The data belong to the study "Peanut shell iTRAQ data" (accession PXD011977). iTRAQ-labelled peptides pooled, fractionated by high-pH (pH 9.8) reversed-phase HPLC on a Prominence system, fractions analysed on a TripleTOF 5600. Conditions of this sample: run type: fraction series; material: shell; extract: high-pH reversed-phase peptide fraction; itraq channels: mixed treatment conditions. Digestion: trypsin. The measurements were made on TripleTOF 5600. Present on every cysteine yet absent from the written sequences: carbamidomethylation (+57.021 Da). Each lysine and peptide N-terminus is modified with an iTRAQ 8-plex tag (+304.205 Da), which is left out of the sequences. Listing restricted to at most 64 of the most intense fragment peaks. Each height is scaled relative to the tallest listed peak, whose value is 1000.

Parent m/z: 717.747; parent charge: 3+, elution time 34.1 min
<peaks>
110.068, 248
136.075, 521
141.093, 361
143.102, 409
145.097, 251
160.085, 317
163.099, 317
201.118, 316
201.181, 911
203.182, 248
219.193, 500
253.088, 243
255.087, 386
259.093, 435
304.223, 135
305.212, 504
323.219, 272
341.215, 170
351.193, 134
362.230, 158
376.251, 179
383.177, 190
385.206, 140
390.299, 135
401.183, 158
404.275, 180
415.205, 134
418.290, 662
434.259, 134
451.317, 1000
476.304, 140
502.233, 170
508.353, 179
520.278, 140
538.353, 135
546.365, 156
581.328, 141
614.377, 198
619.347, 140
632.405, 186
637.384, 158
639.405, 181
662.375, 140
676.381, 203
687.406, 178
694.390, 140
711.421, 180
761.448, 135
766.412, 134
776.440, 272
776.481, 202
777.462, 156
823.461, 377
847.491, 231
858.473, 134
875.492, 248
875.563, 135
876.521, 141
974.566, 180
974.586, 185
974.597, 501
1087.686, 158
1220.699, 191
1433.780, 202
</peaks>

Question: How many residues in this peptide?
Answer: It has 15 residues.

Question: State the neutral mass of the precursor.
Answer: The calculation (m/z − 1.00728) × 3 returns 2150.219 Da.

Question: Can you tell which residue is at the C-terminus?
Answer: Residue: lysine (K).

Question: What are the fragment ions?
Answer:
y1: 451.32
y3: 637.38
y4: 766.41
y5: 823.46
b1: 418.29
b2: 546.37
b4: 776.44
b6: 974.59
b7: 1087.69
b5-NH3: 858.47
a1: 390.30
cleaved tag: 305.21

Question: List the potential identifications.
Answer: {"LQTEVVIAGLGEEGK": "high"}

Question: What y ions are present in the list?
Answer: y1, y3, y4 and y5.

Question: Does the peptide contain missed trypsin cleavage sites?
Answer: The peptide contains none.

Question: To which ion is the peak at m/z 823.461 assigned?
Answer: m/z 823.461 corresponds to y5, i.e. the last 5 residues (GEEGK), charge 1+.

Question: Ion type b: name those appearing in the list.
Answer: b1, b2, b4, b6 and b7.